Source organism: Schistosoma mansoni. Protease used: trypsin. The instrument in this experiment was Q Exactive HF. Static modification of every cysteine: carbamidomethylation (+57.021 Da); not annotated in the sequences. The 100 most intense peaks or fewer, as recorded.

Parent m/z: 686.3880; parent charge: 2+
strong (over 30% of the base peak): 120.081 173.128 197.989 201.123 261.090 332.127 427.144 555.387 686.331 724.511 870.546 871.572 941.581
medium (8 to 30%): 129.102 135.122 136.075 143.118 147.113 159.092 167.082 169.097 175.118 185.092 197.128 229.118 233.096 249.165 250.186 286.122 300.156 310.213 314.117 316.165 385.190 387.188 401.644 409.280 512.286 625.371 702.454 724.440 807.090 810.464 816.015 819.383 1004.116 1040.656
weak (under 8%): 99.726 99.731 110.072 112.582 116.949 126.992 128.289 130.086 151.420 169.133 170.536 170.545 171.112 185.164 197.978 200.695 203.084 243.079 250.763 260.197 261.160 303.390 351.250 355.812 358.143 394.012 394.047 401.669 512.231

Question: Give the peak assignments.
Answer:
y1	147.11
y5	555.39
y6	702.45
y8	870.55
y9	941.58
y10	1040.66
b2	261.09
b3	332.13
y1-18	129.10
y1-17	130.09
b2-18	243.08
b3-18	314.12
a2	233.10
internal PVI	310.21
internal PAF	316.17
internal PVIV	409.28
internal PAFPV	512.29
internal PAFPVI	625.37
imm(F)	120.08

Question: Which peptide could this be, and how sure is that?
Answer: EMAVAPAFPVIVK, 99%

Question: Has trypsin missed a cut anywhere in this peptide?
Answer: Missed sites: 0.

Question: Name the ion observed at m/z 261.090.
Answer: Assignment for m/z 261.090: b2, i.e. the first 2 residues (EM), charge 1+.

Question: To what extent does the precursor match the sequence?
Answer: The error is -1.3 ppm, given a calculated m/z of 686.3889.